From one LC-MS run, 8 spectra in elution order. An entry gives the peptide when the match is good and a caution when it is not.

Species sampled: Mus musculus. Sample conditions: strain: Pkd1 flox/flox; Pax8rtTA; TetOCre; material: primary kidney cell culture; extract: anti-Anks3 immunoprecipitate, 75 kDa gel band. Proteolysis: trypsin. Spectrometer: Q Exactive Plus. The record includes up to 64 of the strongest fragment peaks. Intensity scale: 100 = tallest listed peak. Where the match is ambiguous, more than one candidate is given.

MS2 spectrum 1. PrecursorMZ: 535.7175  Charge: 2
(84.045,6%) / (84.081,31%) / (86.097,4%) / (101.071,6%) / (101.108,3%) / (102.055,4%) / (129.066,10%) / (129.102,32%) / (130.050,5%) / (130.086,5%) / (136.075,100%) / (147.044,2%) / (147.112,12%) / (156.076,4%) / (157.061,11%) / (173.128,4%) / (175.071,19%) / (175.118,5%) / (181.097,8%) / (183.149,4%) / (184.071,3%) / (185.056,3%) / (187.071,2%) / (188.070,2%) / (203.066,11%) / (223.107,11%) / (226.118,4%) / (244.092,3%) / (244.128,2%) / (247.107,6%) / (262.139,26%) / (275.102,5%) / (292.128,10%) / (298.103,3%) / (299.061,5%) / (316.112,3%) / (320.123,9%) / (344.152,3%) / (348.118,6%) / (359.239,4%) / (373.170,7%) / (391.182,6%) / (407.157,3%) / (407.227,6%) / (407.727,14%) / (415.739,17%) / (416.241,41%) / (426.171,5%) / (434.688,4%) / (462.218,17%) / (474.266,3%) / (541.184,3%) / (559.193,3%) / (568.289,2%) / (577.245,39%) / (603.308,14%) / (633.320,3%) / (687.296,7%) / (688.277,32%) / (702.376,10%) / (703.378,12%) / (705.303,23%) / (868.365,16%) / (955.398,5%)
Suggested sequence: N[Deamidated]SYQDAEDK, 99%
Modified residues: deamidation on N1; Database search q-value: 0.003; Protein match: Caldesmon 1 (Cald1, E9QA15)
What each peak is:
84.045	immonium E-H2O
84.081	immonium K-NH3
101.071	immonium Q
101.108	immonium K
102.055	immonium E
129.102	y1-H2O
130.086	y1-NH3
136.075	immonium Y
147.112	y1
175.071	a2
185.056	b2-H2O
187.071	int(DA)
203.066	b2
244.092	int(QD)
244.128	y2-H2O
262.139	y2
292.128	int(YQ)
298.103	int(DAE-H2O)
316.112	int(DAE)
344.152	y6-H2O++
348.118	b3-H2O
373.170	y3-H2O
391.182	y3
407.157	int(YQD)
426.171	y7-NH3++
434.688	y7++
462.218	y4
577.245	y5
687.296	y6-H2O
688.277	y6-NH3
705.303	y6
868.365	y7
955.398	y8

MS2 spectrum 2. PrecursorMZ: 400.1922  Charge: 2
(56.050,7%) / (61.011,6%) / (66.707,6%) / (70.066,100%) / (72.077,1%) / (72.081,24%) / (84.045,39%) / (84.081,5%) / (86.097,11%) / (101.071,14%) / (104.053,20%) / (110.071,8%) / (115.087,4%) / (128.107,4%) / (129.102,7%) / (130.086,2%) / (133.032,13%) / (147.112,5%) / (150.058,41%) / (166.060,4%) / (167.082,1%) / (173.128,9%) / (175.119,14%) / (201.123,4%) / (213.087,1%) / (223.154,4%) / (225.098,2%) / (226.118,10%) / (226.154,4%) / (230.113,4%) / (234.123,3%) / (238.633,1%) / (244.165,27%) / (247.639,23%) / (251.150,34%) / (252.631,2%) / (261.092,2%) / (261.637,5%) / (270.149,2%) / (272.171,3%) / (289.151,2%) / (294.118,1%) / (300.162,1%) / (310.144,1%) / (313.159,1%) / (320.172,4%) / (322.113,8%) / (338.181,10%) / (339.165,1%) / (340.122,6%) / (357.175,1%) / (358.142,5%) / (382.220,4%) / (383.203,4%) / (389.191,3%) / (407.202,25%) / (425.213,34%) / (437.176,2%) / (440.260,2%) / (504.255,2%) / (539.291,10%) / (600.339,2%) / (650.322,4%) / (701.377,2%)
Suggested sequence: LHSSPQM, 95%
Modified residues: none; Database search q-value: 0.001; Protein match: Scinderin (Scin, Q60604)
What each peak is:
70.066	immonium P
84.045	immonium Q-NH3
86.097	immonium L/I
101.071	immonium Q
104.053	immonium M
110.071	immonium H
150.058	y1
223.154	a2
225.098	int(HS)
226.118	int(PQ)
251.150	b2
252.631	b5-H2O++
261.092	y2-NH3
261.637	b5++
320.172	b3-H2O
338.181	b3
358.142	y3-NH3
407.202	b4-H2O
425.213	b4
504.255	b5-H2O
650.322	b6

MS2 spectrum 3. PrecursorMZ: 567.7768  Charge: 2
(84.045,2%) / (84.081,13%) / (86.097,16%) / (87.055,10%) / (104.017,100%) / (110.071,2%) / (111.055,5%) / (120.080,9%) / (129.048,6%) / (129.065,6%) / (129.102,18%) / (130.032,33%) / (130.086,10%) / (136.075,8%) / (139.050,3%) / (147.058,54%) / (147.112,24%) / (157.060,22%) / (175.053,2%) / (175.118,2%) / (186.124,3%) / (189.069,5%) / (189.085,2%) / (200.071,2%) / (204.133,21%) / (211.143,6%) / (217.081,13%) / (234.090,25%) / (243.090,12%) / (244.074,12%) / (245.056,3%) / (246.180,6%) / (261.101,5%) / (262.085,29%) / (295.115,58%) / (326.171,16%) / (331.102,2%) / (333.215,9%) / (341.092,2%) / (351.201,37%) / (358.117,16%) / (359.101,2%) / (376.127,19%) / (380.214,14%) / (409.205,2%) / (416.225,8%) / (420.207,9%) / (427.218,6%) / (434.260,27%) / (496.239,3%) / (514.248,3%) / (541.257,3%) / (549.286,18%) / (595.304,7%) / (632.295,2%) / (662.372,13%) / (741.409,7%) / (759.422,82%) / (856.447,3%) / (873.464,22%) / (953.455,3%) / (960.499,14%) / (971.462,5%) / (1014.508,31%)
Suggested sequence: no peptide assigned

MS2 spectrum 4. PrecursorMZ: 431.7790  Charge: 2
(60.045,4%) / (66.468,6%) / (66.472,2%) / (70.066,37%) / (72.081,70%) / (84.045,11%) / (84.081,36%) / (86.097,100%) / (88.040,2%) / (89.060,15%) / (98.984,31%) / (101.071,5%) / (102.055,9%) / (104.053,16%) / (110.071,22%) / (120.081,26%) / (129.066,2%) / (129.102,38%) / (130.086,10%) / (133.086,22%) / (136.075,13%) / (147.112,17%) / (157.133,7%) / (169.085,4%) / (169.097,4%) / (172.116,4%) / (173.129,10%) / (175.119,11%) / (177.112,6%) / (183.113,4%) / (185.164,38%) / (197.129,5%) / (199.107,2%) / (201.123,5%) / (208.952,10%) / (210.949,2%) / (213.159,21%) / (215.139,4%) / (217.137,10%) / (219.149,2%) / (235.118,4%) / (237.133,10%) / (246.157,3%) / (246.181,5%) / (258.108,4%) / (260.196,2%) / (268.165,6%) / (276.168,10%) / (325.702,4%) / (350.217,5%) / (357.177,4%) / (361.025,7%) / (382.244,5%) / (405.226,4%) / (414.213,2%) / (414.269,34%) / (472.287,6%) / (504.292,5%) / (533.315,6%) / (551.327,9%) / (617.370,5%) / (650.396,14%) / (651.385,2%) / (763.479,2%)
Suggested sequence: VLVHPAVK, 99%
Modified residues: none; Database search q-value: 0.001; Protein match: Crooked neck-like protein 1 (Crnkl1, P63154)
What each peak is:
70.066	immonium P
72.081	immonium V
84.081	immonium K-NH3
86.097	immonium L/I
110.071	immonium H
129.102	y1-H2O
130.086	y1-NH3
147.112	y1
169.097	int(PA)
185.164	a2
213.159	b2
235.118	int(HP)
237.133	int(VH)
246.181	y2
268.165	int(PAV)
276.168	y5++
325.702	y6++
350.217	int(LVH)
382.244	y7++
405.226	int(VHPA)
414.269	y4
551.327	y5
617.370	b6
650.396	y6
763.479	y7

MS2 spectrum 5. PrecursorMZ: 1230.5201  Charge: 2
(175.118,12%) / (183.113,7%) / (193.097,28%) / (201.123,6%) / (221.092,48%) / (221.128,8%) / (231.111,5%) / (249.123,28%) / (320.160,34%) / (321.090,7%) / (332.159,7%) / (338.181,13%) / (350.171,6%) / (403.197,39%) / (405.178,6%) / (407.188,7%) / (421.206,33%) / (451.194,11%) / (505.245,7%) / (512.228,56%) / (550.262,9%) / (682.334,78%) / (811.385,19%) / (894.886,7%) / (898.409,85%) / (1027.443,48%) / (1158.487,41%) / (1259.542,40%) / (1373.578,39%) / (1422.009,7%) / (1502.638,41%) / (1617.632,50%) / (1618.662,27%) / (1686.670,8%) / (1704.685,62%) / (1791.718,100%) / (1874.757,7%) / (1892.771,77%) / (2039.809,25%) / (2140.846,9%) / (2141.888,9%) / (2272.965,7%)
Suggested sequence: GYVTFTSSDENTMESEGLC[Propionamide]YR, 90%
Modified residues: propionamide on C19; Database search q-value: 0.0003; Protein match: Ankyrin repeat and SAM domain-containing protein 3 (Anks3, Q9CZK6)
What each peak is:
175.118	y1
183.113	int(VT-H2O)
193.097	a2
201.123	int(VT)
221.092	b2
221.128	int(TF-CO)
231.111	int(TF-H2O)
249.123	int(TF)
320.160	b3
332.159	int(TFT-H2O)
338.181	y2
350.171	int(TFT)
403.197	b4-H2O
421.206	b4
512.228	y3
550.262	b5-H2O
682.334	y5
811.385	y6
898.409	y7
1027.443	y8
1158.487	y9
1259.542	y10
1373.578	y11
1502.638	y12
1617.632	y13
1686.670	y14-H2O
1704.685	y14
1791.718	y15
1874.757	y16-H2O
1892.771	y16
2039.809	y17
2140.846	y18

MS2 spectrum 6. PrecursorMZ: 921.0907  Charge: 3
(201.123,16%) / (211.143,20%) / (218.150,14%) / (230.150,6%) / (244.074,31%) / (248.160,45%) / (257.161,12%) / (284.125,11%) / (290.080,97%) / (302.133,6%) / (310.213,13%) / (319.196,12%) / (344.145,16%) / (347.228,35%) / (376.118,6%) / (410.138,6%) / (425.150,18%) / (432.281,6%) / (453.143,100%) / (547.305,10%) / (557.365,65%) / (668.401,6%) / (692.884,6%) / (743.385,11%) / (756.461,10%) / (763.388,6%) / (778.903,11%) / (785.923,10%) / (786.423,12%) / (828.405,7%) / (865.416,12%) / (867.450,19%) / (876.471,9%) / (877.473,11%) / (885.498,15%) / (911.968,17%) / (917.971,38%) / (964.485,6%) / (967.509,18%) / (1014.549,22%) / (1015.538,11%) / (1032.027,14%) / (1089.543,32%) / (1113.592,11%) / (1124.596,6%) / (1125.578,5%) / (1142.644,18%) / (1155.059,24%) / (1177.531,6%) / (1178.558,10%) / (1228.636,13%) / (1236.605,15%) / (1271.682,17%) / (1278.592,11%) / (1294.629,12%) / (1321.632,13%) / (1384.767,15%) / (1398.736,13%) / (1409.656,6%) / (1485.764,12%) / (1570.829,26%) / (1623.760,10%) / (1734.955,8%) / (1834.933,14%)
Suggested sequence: no peptide assigned

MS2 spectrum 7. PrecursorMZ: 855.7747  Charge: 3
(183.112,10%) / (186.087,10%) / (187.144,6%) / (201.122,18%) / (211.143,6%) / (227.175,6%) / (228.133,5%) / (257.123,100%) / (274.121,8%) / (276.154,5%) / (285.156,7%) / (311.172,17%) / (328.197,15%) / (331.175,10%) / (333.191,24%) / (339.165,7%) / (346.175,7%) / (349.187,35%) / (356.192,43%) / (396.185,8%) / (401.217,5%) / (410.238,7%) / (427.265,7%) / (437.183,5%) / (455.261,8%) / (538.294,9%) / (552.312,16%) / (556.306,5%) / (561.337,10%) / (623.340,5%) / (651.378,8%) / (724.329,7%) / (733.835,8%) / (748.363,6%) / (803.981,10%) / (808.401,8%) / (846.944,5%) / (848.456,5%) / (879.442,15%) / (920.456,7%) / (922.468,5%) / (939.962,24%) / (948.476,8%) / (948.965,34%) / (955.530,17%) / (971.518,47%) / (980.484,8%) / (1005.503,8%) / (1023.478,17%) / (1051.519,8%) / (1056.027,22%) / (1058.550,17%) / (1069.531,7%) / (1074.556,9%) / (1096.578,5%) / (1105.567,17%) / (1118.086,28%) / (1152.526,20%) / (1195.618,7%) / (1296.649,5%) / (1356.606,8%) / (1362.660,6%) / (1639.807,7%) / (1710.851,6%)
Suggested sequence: AGQVVTIWASGAGATHSPPTDLVW[Oxidation]K, 75% / something else, 25%
What each peak is:
183.112	int(VT-H2O)
186.087	int(GQ)
201.122	int(VT)
228.133	int(QV)
257.123	b3
285.156	int(GQV)
328.197	a4
331.175	y2-H2O
339.165	b4-NH3
349.187	y2
356.192	b4
401.217	int(TIW)
427.265	a5
455.261	b5
538.294	b6-H2O
556.306	b6
561.337	y4
623.340	int(PPTDLV)
651.378	b7-H2O
939.962	y18-H2O++
948.965	y18++
971.518	y8
1005.503	y19++
1056.027	y20++
1058.550	y9
1105.567	y21++
1195.618	y10
1296.649	y11
1639.807	y16
1710.851	y17

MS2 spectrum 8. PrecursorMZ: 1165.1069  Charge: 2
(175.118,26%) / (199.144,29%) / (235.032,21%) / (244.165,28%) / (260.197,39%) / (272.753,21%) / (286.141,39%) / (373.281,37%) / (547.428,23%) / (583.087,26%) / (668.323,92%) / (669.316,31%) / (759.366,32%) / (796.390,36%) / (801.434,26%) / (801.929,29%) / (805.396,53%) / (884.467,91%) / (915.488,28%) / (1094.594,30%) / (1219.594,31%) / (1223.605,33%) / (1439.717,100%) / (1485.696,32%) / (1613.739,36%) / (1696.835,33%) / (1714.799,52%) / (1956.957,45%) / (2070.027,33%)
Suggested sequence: VVWDLDRPLETDC[Propionamide]TLELLK, 85% / something else, 15%
Modified residues: propionamide on C13; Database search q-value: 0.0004; Protein match: Threonine--tRNA ligase 1, cytoplasmic (Tars1, Q9D0R2)
What each peak is:
199.144	b2
260.197	y2
373.281	y3
801.434	y13++
801.929	y13++ iso1
884.467	b7
915.488	y15++
1094.594	b9
1439.717	b12
1613.739	b13
1714.799	b14
1956.957	b16
2070.027	b17